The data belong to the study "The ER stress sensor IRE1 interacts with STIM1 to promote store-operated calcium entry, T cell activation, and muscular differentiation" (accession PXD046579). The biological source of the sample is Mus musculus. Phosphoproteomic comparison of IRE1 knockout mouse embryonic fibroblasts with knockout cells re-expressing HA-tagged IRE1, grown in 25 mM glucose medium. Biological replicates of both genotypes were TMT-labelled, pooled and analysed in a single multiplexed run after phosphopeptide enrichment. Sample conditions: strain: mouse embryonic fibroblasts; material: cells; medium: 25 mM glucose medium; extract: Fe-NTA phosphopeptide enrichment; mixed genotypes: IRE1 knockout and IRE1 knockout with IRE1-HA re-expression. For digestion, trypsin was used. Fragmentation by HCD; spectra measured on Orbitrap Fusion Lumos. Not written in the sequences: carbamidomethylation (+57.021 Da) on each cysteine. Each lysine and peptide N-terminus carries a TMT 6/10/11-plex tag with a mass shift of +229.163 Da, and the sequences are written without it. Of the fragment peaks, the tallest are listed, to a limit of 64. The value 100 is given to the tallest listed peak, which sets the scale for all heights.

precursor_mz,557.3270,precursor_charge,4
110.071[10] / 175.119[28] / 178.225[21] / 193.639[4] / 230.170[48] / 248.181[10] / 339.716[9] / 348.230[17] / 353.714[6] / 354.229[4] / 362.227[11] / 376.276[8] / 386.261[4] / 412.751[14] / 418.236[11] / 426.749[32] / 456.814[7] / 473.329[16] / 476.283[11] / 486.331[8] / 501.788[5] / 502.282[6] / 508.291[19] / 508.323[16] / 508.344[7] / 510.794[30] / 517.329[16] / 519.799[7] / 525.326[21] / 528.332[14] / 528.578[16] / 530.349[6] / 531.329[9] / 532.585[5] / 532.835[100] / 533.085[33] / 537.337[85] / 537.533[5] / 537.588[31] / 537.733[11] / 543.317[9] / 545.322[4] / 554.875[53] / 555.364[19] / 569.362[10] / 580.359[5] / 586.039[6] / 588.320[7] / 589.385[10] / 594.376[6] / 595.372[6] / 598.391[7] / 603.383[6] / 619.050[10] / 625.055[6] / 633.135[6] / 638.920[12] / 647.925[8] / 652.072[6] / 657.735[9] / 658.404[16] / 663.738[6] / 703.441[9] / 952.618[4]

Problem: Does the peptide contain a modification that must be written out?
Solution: Yes, it bears phosphorylation on S7.

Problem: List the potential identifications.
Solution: RISHEVS[+79.9663]PVKPIAVR
Confidence: almost certain

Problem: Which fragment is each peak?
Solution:
532.835 → precursor-98^4
554.875 → y8^2
230.170 → whole tag
533.085 → precursor-98^4 13C
426.749 → b5^2
510.794 → b7-98^2
175.119 → y1
555.364 → y5
638.920 → y10-98^2
418.236 → b5-17^2
362.227 → b4^2
476.283 → b6^2
110.071 → Imm-H
589.385 → y9-98^2
569.362 → b3-17
703.441 → y11-98^2
456.814 → y6^2
353.714 → b4-17^2
193.639 → b1^2

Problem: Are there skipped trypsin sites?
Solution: 1, C-terminal to R1.